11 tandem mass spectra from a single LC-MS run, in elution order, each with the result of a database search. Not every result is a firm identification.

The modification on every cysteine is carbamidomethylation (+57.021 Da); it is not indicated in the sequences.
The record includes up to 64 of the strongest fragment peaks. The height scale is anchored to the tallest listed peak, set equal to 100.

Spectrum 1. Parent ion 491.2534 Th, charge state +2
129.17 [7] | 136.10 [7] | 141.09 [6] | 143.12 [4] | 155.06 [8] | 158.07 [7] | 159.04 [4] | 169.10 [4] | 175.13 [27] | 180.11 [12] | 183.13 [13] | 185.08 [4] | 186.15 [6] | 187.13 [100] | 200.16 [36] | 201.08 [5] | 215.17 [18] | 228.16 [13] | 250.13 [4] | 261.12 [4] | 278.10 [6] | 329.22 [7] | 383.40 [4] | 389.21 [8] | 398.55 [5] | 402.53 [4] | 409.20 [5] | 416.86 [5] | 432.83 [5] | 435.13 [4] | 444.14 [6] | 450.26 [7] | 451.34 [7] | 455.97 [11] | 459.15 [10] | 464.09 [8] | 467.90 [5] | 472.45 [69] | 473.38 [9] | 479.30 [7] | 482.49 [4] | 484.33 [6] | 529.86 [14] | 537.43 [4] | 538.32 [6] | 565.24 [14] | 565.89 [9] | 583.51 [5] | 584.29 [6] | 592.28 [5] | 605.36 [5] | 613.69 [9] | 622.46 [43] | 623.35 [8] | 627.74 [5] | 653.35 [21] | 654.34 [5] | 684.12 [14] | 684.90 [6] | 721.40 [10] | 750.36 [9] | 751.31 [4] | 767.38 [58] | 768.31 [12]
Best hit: unassigned

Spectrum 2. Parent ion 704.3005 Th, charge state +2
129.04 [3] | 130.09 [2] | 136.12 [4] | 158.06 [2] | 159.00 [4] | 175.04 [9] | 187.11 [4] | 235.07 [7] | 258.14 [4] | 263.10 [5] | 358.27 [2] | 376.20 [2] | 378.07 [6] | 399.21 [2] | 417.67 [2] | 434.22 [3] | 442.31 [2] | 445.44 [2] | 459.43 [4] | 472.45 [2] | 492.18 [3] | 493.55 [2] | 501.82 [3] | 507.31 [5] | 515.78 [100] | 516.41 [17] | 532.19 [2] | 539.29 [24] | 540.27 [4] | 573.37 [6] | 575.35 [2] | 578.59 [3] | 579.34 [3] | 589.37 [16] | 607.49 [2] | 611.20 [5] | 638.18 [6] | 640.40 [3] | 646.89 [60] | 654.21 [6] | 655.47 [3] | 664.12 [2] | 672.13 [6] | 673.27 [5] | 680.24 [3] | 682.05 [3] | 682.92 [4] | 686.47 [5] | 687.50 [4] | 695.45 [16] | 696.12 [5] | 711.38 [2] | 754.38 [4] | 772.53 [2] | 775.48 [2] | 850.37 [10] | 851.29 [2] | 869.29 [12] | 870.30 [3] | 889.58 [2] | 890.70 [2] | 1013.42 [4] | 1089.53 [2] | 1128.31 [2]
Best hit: DFDYGRDYGSGR
Conf.: confident
Intensity explained: 63%
Backbone bonds with an ion: 9 of 11
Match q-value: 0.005
Explained peaks: 136.12 = imm. Y, 158.06 = y1-17, 175.04 = y1, 235.07 = a2, 263.10 = b2, 376.20 = y4, 378.07 = b3, 434.22 = y8^2, 515.78 = y9^2, 539.29 = y5, 540.27 = y5 M+1, 646.89 = y11^2, 654.21 = y6, 695.45 = precursor-18^2, 754.38 = b6, 850.37 = y8-17, 869.29 = b7, 870.30 = b7 M+1, 1013.42 = y9-17, 1089.53 = b9

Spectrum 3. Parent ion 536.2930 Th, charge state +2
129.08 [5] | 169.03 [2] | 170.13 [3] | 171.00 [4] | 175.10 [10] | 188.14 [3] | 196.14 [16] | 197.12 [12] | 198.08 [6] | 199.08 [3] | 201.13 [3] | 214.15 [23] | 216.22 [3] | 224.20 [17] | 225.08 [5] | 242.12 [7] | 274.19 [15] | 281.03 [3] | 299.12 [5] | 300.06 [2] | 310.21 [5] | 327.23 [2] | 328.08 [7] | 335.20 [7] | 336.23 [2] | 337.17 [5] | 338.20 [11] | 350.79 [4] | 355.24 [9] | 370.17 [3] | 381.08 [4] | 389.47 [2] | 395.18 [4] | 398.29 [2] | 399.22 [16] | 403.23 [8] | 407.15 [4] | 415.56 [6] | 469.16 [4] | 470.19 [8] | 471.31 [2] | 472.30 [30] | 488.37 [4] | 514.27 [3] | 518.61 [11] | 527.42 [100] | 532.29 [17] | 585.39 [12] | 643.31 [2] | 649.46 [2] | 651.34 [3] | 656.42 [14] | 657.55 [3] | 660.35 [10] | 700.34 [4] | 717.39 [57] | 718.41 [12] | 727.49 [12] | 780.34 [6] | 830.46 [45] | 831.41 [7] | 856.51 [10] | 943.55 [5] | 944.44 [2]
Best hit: QLLGQEEVR
Conf.: confident
Intensity explained: 65%
Backbone bonds with an ion: 8 of 8
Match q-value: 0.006
Explained peaks: 175.10 = y1, 214.15 = a2, 224.20 = b2-18, 242.12 = b2, 274.19 = y2, 327.23 = a3, 337.17 = b3-18, 338.20 = b3-17, 355.24 = b3, 395.18 = b4-17, 403.23 = y3, 472.30 = y8^2, 514.27 = y4-18, 527.42 = precursor-18^2, 532.29 = y4, 643.31 = y5-17, 651.34 = b6-18, 660.35 = y5, 700.34 = y6-17, 717.39 = y6, 718.41 = y6 M+1, 780.34 = b7-18, 830.46 = y7, 831.41 = y7 M+1, 943.55 = y8, 944.44 = y8 M+1

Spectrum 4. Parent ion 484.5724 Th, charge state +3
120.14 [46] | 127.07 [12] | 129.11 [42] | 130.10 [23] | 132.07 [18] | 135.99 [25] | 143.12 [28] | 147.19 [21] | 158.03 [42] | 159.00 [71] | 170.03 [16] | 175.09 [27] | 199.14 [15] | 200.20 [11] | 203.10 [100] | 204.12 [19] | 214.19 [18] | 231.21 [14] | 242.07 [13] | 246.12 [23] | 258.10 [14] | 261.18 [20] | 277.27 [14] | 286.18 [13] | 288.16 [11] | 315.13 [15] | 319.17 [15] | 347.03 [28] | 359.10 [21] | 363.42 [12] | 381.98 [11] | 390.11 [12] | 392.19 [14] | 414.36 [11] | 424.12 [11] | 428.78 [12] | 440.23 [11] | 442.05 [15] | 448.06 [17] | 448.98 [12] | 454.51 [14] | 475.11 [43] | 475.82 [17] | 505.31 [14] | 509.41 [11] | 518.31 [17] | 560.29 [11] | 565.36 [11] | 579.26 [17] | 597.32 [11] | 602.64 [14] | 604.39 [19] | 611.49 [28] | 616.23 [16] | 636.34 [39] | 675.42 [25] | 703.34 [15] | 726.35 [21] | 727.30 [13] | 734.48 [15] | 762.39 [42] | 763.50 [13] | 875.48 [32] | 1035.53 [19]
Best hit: MVWCLSAEAKEK
Conf.: confident
Intensity explained: 37%
Backbone bonds with an ion: 8 of 11
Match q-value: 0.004
Explained peaks: 129.11 = y1-18, 147.19 = y1, 159.00 = imm. W, 203.10 = a2, 231.21 = b2, 381.98 = y7^2, 475.11 = y4, 518.31 = y9^2, 604.39 = y5, 611.49 = y10^2, 675.42 = y6, 762.39 = y7, 763.50 = y7 M+1, 875.48 = y8, 1035.53 = y9

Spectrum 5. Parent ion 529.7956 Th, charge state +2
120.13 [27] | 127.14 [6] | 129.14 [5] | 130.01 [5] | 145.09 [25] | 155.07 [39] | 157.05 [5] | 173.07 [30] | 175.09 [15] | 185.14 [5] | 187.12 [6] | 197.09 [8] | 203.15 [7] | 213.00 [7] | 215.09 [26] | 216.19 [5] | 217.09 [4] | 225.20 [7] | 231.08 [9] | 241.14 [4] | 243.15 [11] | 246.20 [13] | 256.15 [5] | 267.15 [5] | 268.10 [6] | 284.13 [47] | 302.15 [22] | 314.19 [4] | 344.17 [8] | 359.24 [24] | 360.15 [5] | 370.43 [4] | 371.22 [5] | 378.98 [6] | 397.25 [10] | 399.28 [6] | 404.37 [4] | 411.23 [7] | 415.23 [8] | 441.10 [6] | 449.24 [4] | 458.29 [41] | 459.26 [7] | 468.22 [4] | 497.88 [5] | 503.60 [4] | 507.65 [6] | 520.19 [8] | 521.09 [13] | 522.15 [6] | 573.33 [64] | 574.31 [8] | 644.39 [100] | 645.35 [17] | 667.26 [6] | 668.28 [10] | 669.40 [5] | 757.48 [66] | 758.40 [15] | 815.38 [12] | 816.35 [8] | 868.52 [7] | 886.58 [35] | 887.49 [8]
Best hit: ATELAAVVER
Conf.: probable
Intensity explained: 64%
Backbone bonds with an ion: 5 of 9
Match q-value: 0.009
Explained peaks: 145.09 = a2, 155.07 = b2-18, 157.05 = y1-18, 173.07 = b2, 175.09 = y1, 284.13 = b3-18, 302.15 = b3, 397.25 = b4-18, 415.23 = b4, 458.29 = a5, 468.22 = b5-18, 521.09 = precursor-18^2, 573.33 = y5, 574.31 = y5 M+1, 644.39 = y6, 645.35 = y6 M+1, 757.48 = y7, 758.40 = y7 M+1, 868.52 = y8-18, 886.58 = y8, 887.49 = y8 M+1

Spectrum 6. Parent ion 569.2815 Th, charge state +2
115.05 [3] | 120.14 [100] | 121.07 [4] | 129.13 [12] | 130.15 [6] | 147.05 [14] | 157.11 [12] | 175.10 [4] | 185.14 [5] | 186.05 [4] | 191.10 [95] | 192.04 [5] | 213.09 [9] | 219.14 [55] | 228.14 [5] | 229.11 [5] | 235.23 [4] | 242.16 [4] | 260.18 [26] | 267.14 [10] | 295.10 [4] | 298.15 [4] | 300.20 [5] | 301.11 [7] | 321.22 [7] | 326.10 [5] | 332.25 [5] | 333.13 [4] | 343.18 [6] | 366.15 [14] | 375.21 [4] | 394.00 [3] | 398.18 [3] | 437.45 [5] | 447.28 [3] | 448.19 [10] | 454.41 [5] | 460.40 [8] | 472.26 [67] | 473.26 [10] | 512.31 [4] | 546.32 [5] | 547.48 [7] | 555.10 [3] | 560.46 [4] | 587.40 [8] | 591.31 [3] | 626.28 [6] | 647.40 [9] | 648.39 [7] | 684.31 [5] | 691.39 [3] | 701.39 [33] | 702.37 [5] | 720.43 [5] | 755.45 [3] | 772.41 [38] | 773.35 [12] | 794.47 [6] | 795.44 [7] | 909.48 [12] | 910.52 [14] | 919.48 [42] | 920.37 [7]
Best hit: AFFANDPDIK
Conf.: confident
Intensity explained: 69%
Backbone bonds with an ion: 8 of 9
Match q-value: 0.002
Explained peaks: 120.14 = imm. F, 129.13 = y1-18, 147.05 = y1, 191.10 = a2, 219.14 = b2, 242.16 = y2-18, 260.18 = y2, 366.15 = b3, 375.21 = y3, 460.40 = y8^2, 472.26 = y4, 473.26 = y4 M+1, 587.40 = y5, 684.31 = y6-17, 701.39 = y6, 702.37 = y6 M+1, 755.45 = y7-17, 772.41 = y7, 773.35 = y7 M+1, 919.48 = y8, 920.37 = y8 M+1

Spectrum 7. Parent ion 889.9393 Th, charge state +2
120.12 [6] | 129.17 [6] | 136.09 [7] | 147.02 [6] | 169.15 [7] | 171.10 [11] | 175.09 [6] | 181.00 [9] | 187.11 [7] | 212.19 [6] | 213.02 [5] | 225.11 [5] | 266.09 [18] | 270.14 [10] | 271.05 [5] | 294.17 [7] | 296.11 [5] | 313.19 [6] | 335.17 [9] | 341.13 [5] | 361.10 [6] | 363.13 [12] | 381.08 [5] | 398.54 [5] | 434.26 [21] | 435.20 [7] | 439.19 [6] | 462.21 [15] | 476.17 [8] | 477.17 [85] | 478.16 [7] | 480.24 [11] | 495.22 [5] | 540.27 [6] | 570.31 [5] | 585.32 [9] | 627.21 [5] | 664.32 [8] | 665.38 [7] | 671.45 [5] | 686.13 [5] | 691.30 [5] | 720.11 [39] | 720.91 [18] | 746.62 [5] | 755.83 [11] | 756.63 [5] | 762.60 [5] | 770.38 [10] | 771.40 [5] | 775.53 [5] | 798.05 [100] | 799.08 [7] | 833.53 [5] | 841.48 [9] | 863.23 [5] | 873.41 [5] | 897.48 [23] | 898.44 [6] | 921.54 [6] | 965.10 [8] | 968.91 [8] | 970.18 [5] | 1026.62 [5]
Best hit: none found

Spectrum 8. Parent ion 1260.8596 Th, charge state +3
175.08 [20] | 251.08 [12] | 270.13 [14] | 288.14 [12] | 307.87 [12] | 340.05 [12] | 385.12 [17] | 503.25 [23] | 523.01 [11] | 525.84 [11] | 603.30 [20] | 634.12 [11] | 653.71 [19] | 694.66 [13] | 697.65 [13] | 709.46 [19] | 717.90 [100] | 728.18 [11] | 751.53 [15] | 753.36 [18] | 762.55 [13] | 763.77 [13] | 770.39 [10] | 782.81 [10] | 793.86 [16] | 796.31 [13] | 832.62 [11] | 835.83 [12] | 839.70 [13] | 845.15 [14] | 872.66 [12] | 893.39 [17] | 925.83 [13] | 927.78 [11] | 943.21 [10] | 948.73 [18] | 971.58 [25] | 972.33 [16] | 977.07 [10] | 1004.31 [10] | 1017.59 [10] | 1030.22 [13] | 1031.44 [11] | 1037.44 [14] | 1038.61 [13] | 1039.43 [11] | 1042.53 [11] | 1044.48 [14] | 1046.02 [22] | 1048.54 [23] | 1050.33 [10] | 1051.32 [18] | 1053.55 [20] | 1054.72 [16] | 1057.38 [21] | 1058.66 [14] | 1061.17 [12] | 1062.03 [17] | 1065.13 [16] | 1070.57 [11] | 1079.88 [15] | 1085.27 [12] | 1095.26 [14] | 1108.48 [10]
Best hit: not identified

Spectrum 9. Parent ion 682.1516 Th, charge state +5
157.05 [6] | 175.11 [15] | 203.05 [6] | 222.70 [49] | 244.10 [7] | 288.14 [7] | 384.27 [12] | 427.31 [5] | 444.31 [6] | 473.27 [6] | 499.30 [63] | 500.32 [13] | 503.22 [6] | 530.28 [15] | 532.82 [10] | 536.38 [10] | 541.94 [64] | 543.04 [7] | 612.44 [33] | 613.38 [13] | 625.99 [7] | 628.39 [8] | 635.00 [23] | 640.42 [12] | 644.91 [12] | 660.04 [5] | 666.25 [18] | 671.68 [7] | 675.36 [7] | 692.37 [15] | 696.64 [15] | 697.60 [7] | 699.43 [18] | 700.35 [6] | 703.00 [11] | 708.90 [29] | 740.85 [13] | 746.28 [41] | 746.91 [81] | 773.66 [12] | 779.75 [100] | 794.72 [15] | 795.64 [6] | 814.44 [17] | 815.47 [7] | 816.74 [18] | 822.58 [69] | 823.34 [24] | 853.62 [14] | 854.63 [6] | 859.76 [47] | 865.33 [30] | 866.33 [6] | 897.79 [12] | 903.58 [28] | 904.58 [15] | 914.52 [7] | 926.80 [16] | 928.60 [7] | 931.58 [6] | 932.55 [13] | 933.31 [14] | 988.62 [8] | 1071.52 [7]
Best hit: no confident match

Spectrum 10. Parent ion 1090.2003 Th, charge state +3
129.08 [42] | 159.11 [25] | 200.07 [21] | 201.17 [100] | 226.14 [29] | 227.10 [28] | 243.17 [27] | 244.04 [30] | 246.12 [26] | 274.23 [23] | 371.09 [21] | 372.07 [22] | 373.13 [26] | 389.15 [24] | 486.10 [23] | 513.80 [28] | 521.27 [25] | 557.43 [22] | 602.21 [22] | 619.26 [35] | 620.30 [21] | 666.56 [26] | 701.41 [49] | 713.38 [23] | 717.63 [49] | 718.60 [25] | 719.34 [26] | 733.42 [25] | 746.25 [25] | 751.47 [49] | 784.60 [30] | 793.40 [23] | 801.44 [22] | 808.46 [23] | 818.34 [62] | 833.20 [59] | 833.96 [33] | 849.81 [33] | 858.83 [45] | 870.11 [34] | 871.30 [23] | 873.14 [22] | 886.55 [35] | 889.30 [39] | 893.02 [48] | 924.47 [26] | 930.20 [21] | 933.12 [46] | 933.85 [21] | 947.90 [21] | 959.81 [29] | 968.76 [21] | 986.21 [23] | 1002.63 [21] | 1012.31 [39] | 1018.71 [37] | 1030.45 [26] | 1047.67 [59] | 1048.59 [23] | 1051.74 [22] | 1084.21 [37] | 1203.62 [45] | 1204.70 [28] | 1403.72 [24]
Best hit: unknown

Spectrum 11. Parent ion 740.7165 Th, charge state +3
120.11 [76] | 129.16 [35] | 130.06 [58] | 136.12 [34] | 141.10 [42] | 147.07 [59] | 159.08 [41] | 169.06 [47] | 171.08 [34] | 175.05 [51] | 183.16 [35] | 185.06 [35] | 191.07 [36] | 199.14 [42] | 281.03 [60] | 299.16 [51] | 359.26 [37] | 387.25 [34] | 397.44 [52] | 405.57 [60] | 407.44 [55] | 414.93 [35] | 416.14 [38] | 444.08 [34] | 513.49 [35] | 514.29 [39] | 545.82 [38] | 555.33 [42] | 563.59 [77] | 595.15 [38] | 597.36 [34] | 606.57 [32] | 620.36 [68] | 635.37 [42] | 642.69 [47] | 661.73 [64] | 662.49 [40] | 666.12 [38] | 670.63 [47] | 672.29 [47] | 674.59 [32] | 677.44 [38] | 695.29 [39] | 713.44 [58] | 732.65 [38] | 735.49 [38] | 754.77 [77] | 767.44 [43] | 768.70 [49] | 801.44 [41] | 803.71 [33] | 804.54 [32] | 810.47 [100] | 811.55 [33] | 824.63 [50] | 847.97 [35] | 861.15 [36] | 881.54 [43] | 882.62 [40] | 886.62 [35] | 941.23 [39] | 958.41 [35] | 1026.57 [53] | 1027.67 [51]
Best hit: unassigned

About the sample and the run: Organisms in this study: Rhizobium sp. Leaf68 and Sphingomonas sp. Leaf257. The peptides result from digestion with trypsin. Setup: Orbitrap Fusion, HCD. Fragments were measured at unit resolution, so match them within 0.5 m/z.